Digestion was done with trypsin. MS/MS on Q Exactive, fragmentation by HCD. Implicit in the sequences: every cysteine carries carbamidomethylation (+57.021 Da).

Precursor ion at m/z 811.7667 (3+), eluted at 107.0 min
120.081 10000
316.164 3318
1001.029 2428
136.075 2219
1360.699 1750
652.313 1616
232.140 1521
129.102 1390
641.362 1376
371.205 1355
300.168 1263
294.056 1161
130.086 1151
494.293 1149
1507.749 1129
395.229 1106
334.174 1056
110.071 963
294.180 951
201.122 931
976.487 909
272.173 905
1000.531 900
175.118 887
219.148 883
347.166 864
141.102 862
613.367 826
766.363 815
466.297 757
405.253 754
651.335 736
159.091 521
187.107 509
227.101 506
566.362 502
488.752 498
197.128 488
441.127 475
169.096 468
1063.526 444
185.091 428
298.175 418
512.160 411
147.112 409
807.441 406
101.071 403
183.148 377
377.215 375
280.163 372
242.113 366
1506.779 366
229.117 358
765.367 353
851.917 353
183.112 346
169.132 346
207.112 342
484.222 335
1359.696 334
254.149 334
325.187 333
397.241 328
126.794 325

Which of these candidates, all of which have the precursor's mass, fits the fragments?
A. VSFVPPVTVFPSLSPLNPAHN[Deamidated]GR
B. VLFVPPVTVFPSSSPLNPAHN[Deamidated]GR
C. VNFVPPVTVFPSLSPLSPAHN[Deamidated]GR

It's A: VSFVPPVTVFPSLSPLNPAHN[Deamidated]GR. Matching the b and y ions to the spectrum gives 14 for A, 9 for B and 5 for C.

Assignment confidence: 0.99
What each peak is: 110.071 is imm H, 120.081 is imm F, 169.096 is b(2)-H2O, 169.132 is internal VP-CO, 175.118 is y(1), 183.112 is internal VT-H2O, 185.091 is internal PS, 187.107 is b(2), 197.128 is internal VP, 201.122 is internal VT, 232.140 is y(2), 280.163 is internal PVT-H2O, 294.180 is internal VPP, 298.175 is internal PVT, 316.164 is b(3)-H2O, 325.187 is internal PLN, 334.174 is b(3), 347.166 is y(3), 395.229 is internal PPVT, 397.241 is internal PVTV, 484.222 is y(4), 488.752 is y(9)++, 494.293 is internal PPVTV, 641.362 is internal PPVTVF, 652.313 is y(6), 766.363 is y(7), 976.487 is y(9), 1001.029 is y(19)++, 1063.526 is y(10), 1360.699 is y(13), 1507.749 is y(14)